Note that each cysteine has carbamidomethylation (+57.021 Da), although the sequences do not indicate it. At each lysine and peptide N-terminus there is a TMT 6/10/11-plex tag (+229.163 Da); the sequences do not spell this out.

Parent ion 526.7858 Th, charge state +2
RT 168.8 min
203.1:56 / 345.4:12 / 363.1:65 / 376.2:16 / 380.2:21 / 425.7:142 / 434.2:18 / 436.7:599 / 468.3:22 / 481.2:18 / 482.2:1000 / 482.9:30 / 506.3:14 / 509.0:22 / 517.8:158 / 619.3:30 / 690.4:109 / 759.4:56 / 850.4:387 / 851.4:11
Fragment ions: y2 203.1, y3 363.1, y4 434.2, b2 506.3, b3 619.3, b4 690.4, b5 850.4, precursor-H2O++ 517.8, b5 13C 851.4
Candidate: FELACLA [very high, 99%]
Precursor mass error: -0.4 ppm
Bonds covered: 4 of 6
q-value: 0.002
Measured neutral mass: 1051.557 Da
Cleavage: one end was not made by the enzyme
Residues whose order the peaks leave open: F1-E2, L6-A7

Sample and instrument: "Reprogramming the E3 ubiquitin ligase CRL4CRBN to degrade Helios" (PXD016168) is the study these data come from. The sample was prepared from Homo sapiens. The sample: run type: fraction series; strain: Jurkat; material: cells; health: T-cell acute lymphoblastic leukemia cell line; time: 4 hours; tmt channels: vehicle (DMSO) x3, ALV1 1 µM, ALV2 1 µM; fraction: 3. The proteins were cleaved with trypsin. Instrument used: Orbitrap Fusion Lumos. Fragmentation used: CID. Fragment tolerance: 0.5 m/z.